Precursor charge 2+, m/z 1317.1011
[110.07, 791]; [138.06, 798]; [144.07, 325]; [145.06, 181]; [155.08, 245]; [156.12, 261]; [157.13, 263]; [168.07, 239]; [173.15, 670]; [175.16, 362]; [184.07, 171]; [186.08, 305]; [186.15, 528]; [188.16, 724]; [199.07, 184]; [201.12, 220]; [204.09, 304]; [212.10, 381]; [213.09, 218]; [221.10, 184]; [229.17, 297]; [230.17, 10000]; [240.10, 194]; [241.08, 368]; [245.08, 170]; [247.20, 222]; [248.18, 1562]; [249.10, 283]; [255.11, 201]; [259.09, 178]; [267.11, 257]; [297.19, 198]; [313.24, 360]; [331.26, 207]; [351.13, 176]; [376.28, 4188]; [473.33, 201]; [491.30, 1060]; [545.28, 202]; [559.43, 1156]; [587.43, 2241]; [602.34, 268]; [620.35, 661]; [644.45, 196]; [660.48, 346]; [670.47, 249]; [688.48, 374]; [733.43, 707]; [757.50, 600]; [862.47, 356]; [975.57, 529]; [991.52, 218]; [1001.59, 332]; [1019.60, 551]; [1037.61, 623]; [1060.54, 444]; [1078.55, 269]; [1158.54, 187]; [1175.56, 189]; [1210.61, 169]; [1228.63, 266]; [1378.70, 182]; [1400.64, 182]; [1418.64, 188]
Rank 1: (tmt)-K(tmt)TS(ph)FDENDS(ph)EELEDK(tmt) 90% / (tmt)-K(tmt)T(ph)SFDENDS(ph)EELEDK(tmt) 5%
The doubt is over which residue is modified.
Molecular formula: C97[13C]12H174N21[15N]3O46P2
Calculated monoisotopic mass: 2632.1803 Da
Precursor mass error: +2.8 ppm
Matched intensity: 61%
Cleavages seen: 8 of 14
Species: Mus musculus
Explained peaks for the first candidate: 230.17: tag ion, 376.28: y1, 491.30: y2, 559.43: a1, 587.43: b1, 602.34: y3-H2O, 620.35: y3, 660.48: a2, 670.47: b2-H2O, 688.48: b2, 733.43: y4, 757.50: b3-H3PO4, 862.47: y5, 991.52: y6, 1019.60: b5-H3PO4, 1060.54: y7-H3PO4, 1175.56: y8-H3PO4, 1418.64: y10-H3PO4

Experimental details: The sample was prepared from Mus musculus. Conditions of this sample: strain: C57BL/6J; material: pancreatic islets.